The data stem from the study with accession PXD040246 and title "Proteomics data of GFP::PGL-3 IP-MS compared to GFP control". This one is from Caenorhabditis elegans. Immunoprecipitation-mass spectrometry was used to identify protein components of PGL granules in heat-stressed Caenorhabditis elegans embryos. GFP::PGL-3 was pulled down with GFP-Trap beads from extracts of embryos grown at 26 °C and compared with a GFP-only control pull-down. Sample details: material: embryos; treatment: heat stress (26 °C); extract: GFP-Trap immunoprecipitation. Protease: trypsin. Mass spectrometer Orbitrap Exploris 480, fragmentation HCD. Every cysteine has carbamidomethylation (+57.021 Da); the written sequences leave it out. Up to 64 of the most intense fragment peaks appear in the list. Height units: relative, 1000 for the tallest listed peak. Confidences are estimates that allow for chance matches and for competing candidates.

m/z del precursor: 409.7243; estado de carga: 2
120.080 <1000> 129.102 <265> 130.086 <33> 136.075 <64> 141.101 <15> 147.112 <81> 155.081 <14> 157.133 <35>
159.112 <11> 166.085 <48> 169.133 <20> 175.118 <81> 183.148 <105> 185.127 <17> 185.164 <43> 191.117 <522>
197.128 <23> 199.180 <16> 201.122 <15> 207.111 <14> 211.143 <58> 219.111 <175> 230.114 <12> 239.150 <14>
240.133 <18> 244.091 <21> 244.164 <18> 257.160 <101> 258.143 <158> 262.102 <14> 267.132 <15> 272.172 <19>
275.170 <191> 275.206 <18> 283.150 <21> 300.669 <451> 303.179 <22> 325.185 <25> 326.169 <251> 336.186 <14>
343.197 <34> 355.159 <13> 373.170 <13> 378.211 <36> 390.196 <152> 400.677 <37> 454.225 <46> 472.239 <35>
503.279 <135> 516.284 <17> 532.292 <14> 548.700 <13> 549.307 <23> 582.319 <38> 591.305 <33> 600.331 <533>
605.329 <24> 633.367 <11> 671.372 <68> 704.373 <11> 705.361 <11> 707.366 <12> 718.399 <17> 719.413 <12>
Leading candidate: FAPLDQK
Estimated confidence: 0.99
Modified residues: none
Molecular formula: C38H59N9O11
Intensity explained: 82%
Organism: Caenorhabditis elegans
Observed mass: 817.434 Da
Order not shown by the fragments: none
Peak annotations: y1 (147.112), y2 (275.170), y3 (390.196), y4 (503.279), y5 (600.331), y5(2+) (300.669), y6 (671.372), y6(2+) (336.186), b2 (219.111), y1-H2O (129.102), y1-NH3 (130.086), y2-H2O (257.160), y2-NH3 (258.143), y3-NH3 (373.170), y5-H2O (582.319), a2 (191.117), PL-CO internal (183.148), PL internal (211.143), DQ internal (244.091), PLD internal (326.169), PLDQ internal (454.225), imm(F) (120.080)